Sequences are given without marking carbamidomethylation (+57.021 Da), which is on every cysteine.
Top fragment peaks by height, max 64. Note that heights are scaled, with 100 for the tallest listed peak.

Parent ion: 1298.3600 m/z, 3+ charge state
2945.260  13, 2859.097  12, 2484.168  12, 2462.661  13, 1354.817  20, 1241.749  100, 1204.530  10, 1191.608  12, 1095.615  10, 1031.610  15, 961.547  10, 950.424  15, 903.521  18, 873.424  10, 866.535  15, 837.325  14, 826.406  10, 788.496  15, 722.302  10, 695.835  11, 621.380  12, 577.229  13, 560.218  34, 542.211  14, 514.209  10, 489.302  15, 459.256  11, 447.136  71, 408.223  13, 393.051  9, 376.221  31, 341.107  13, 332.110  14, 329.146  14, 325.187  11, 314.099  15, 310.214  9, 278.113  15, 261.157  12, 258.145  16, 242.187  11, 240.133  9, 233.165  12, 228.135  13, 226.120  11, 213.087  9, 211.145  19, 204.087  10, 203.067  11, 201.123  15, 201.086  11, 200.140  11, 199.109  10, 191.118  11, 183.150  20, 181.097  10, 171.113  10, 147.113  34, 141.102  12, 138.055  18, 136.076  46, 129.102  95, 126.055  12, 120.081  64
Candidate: DSEDIYNLKNPTLFIFAENDVVIPLKDVSLLTQK at M+1, 0.80
Assigned peaks:
120.081  immonium F
129.102  y1-H2O
136.076  immonium Y
147.113  y1
171.113  internal-PT-CO
181.097  internal-PT-H2O
183.150  internal-IP-CO
199.109  internal-PT
200.140  internal-NL-CO
201.086  internal-AE
201.123  internal-SL
203.067  b2
211.145  internal-IP
228.135  internal-NL
242.187  internal-LK
258.145  y2-NH3
278.113  internal-YN
310.214  internal-VIP
314.099  b3-H2O
329.146  internal-NDV
332.110  b3
376.221  y3
447.136  b4
489.302  y4
542.211  b5-H2O
560.218  b5
621.380  y11^2+
695.835  b12^2+
788.496  y7
837.325  b7
903.521  y8
950.424  b8
1031.610  y9
1241.749  y11
1354.817  y12

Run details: Sample from Homo sapiens. Proteome study of primary human endothelial cells and fibroblasts activated with interleukin 1-beta, fractionated into secreted, cytoplasmic and nuclear proteins to define cell type-specific inflammatory signatures. This dataset holds the cytoplasmic fraction of stimulated dermal fibroblasts only. Experimental condition: material: primary fibroblasts; treatment: interleukin 1-beta; extract: cytoplasmic fraction; method: Q Exactive, data-dependent, label-free. Enzyme used for proteolysis: trypsin. Fragmentation by HCD.